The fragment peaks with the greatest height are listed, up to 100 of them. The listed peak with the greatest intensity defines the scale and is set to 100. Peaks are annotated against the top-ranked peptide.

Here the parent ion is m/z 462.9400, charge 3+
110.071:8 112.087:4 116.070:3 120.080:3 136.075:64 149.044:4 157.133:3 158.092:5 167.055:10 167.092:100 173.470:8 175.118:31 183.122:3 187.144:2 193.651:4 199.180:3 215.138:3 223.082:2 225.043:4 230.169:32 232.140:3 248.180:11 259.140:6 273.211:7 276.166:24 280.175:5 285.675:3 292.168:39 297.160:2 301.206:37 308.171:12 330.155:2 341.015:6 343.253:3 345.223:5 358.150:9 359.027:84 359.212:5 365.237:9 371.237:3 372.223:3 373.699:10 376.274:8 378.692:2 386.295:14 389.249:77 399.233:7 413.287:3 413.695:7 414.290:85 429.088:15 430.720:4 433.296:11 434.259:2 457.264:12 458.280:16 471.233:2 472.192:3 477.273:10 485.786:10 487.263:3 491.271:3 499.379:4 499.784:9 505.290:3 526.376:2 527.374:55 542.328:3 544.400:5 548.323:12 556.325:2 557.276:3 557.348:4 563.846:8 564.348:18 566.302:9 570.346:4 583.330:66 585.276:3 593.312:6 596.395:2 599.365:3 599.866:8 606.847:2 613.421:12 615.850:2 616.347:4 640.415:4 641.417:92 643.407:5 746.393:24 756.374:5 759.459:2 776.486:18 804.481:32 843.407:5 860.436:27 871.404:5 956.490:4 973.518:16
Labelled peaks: {"175.118": "y1", "276.166": "y2", "389.249": "y3", "583.330": "y4", "292.168": "y4++", "746.393": "y5", "373.699": "y5++", "860.436": "y6", "430.720": "y6++", "973.518": "y7", "487.263": "y7++", "301.206": "b1", "414.290": "b2", "527.374": "b3", "641.417": "b4", "804.481": "b5", "499.784": "b6++", "556.325": "b7++", "606.847": "b8++", "158.092": "y1-NH3", "259.140": "y2-NH3", "371.237": "y3-H2O", "372.223": "y3-NH3", "566.302": "y4-NH3", "843.407": "y6-NH3", "956.490": "y7-NH3", "491.271": "b6-NH3++", "273.211": "a1", "386.295": "a2", "499.379": "a3", "613.421": "a4", "776.486": "a5", "457.264": "prec-NH3+++", "187.144": "int. LT-CO", "215.138": "int. LT", "280.175": "int. H(cam)L-CO", "308.171": "int. H(cam)L", "330.155": "int. YH(cam)-CO", "358.150": "int. YH(cam)", "471.233": "int. YH(cam)L", "472.192": "int. NYH(cam)", "585.276": "int. LNYH(cam)", "110.071": "immonium H", "112.087": "immonium R-NH3", "136.075": "immonium Y", "230.169": "whole tag"}
Suggested sequence: (tmt)-AILNYH(cam)LTR
Probability: 0.90
Competing matches: none
Modifications: a TMT 6/10/11-plex tag on the N-terminus and carbamidomethylation on H6
Theoretical neutral mass: 1385.7982 Da
Protein: ATP citrate synthase (CTHT_0015970, G0S248)
Protein's organism: Chaetomium thermophilum

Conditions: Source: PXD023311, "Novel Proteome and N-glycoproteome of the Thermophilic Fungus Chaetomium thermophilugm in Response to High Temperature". The sample was taken from Thermochaetoides thermophila. Conditions of this sample: strain: CGMCC 3.17990; material: mycelium; medium: CCM medium; time: 3 days growth; temperature: 30, 50 and 55 °C mixed in one TMT set; fraction: 17. Proteins were digested with trypsin. For these measurements the instrument was Q Exactive Plus and fragmentation was done by HCD.